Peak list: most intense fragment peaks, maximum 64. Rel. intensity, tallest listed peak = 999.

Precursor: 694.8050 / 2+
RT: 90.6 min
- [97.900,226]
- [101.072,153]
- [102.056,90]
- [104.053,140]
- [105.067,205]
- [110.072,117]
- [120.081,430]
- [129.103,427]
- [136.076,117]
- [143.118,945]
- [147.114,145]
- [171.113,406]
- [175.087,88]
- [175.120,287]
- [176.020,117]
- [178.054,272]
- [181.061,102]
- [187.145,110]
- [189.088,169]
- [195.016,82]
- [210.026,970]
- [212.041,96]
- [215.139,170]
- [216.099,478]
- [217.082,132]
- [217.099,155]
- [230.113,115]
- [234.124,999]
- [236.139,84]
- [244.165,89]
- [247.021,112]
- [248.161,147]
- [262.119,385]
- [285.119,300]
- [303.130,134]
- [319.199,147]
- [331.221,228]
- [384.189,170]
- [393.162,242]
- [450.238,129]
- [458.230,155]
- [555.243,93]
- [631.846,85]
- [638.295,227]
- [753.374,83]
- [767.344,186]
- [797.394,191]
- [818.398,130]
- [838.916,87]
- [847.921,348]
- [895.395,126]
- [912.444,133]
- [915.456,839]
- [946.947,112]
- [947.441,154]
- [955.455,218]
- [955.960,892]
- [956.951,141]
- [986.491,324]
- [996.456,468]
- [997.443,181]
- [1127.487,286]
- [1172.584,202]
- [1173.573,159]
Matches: {"NFMTQEGMMATK": "secure, 99%"}
Fragment matches: a2+ (234.124) | y9+ (996.456) | imm F (120.081) | y1-H2O+ (129.103) | b2+ (262.119) | y10+ (1127.487) | b3+ (393.162) | y6+ (638.295) | y7+ (767.344) | imm Q (101.072) | y2+ (248.161) | y3+ (319.199) | y1+ (147.114) | imm M (104.053) | y4+ (450.238) | y8+ (895.395) | y10-H2O++ (555.243) | imm E (102.056)
Looks chimeric with: SQSVAPPQWTMR (2+, m/z 694.34): y1+ (175.120) | b2+ (216.099) | b3+ (303.130) | y6+ (818.398) | y7+ (915.456) | y8+ (986.491) | y10+ (1172.584)

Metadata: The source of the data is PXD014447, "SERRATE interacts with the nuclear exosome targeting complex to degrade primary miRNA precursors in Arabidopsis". The sample is from Arabidopsis thaliana. The digest was prepared with trypsin. Note that the instrument was Q Exactive.